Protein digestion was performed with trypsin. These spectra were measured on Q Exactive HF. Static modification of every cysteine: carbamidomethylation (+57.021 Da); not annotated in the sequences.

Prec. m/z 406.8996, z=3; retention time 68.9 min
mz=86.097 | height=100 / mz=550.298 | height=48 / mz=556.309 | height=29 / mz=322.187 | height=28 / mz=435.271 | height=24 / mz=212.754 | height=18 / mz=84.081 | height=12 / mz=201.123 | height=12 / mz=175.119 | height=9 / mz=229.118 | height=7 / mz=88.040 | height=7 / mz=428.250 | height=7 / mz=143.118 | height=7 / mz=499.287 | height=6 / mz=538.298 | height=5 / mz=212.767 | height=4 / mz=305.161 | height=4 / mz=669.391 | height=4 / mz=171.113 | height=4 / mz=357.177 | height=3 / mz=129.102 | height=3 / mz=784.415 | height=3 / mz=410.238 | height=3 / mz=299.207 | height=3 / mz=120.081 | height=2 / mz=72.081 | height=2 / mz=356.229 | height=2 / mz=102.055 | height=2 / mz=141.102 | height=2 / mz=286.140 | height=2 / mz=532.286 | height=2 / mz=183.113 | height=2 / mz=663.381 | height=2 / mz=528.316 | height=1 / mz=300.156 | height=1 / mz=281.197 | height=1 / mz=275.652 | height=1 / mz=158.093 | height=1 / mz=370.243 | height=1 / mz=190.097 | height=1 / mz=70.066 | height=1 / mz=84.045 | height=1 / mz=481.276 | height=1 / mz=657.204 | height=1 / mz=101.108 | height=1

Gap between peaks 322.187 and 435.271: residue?
gap=113.084; residue=leucine or isoleucine (L/I); residue mass=113.084

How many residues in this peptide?
A total of 11 residues.

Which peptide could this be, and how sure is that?
KAVEAGLDIFR, 99%

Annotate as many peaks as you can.
72.081 -> imm(V), 84.045 -> imm(E-H2O), 84.081 -> imm(K-NH3), 86.097 -> imm(L/I), 88.040 -> imm(D), 101.108 -> a1+, 102.055 -> imm(E), 120.081 -> imm(F), 141.102 -> b3-H2O++, 143.118 -> int AV-CO, 158.093 -> y1-NH3+, 171.113 -> int AV, 175.119 -> y1+, 183.113 -> b2-NH3+, 201.123 -> int VE-CO, 229.118 -> int VE, 275.652 -> y4++, 281.197 -> b3-H2O+, 286.140 -> int GLD, 299.207 -> b3+, 300.156 -> int AVE, 305.161 -> y2-NH3+, 322.187 -> y2+, 357.177 -> int VEAG, 410.238 -> b4-H2O+, 428.250 -> b4+, 435.271 -> y3+, 481.276 -> b5-H2O+, 499.287 -> b5+, 528.316 -> a6+, 532.286 -> y4-H2O+, 538.298 -> b6-H2O+, 550.298 -> y4+, 556.309 -> b6+, 663.381 -> y5+, 669.391 -> b7+, 784.415 -> b8+

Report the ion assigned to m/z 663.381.
m/z: 663.381 | Ion: y5+ | Description: the last 5 residues (LDIFR), charge 1+

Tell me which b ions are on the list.
b3, b4, b5, b6, b7 and b8.

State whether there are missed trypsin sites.
Cleavage did not occur after K1; the total is 1.